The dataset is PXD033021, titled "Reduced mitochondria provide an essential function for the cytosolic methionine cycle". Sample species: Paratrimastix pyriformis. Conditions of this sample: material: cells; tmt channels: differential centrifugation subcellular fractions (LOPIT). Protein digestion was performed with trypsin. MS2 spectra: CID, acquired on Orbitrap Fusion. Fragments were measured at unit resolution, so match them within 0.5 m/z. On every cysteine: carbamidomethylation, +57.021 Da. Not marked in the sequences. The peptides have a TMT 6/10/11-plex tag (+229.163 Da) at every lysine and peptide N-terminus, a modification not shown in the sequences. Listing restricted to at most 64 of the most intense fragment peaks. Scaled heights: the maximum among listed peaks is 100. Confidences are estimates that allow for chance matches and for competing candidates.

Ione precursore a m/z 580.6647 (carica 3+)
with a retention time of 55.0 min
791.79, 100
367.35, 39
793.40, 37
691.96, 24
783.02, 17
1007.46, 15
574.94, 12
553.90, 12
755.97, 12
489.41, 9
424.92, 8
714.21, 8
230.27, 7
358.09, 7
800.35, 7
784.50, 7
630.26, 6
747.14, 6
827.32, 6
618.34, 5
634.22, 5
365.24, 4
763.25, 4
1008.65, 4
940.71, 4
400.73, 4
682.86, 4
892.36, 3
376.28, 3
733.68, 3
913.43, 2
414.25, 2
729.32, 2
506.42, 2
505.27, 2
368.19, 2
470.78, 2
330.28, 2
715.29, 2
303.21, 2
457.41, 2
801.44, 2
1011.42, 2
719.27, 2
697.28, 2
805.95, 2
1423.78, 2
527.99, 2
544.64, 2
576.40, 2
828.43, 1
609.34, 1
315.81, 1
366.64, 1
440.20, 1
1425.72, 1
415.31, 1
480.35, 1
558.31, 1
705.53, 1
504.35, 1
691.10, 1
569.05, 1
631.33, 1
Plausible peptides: {"QFEEEDKK": "secure"}
Modified residues: only the fixed ones; Molecular formula: C69[13C]12H129N14[15N]3O24; Mass error: +0.7 ppm; Share of listed intensity explained: 35%; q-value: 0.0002; Protein's organism: Paratrimastix pyriformis; Neutral mass: 1738.972 Da
Peak identities: y2(2+) at 367.35, y7(2+) at 691.96, b6 at 1007.46, p-H2O(3+) at 574.94, y5(2+) at 553.90, y4(2+) at 489.41, y3(2+) at 424.92, b1 at 358.09, y6(2+) at 618.34, b3 at 634.22, b4 at 763.25, b6 isotope at 1008.65, b5 at 892.36, y1 at 376.28, b2 at 505.27, a1 at 330.28